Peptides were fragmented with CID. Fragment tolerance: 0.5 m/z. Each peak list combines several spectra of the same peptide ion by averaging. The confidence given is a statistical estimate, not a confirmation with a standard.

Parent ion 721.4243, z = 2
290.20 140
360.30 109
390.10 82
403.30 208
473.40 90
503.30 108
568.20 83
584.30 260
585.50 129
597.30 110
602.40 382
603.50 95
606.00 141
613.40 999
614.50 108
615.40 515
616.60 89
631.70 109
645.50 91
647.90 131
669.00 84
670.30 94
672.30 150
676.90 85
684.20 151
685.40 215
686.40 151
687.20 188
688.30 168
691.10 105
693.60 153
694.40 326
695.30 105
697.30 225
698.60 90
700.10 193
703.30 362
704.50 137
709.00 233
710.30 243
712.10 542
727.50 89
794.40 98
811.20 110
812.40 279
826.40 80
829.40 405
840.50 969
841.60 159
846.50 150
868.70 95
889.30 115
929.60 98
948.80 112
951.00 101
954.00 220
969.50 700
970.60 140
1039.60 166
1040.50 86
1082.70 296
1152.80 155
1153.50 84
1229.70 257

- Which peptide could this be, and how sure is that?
    VLFLELNPIIDR - high

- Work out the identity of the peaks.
  290.20 y2
360.30 b3
403.30 y3
473.40 b4
584.30 b5-H2O
602.40 b5
603.50 b5+i
613.40 y5
614.50 y5+i
615.40 y10^2
712.10 prec-H2O^2
727.50 y6
812.40 b7-NH3
829.40 b7
840.50 y7
841.60 y7+i
969.50 y8
970.60 y8+i
1039.60 b9
1040.50 b9+i
1082.70 y9
1152.80 b10
1229.70 y10

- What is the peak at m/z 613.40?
  m/z 613.40 corresponds to y5, i.e. the last 5 residues (PIIDR), charge 1+.